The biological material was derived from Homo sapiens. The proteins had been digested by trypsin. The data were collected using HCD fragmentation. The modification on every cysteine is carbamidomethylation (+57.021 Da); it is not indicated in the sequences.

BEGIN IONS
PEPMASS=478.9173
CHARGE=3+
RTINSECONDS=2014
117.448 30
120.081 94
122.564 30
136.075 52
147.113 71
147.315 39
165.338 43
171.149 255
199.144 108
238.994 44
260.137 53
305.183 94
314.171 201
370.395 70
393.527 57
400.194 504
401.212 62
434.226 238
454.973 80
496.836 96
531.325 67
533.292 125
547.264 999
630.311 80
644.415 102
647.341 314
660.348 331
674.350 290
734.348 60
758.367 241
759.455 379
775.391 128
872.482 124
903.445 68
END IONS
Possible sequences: {"RQN(deam)FLQNVEGTK": 0.65, "RQ(deam)NFLQNVEGTK": 0.35}
The doubt is over which residue is modified.
Protein match: Storkhead-box protein 1 (STOX1, Q6ZVD7)
Residues: 959-970
Fragment matches, assuming the first:
120.08 Imm-F
147.11 y1
305.18 y3
400.19 b3
434.23 y4
533.29 y5
547.26 b4
630.31 y6-NH3
647.34 y6
660.35 b5
758.37 y7-NH3
775.39 y7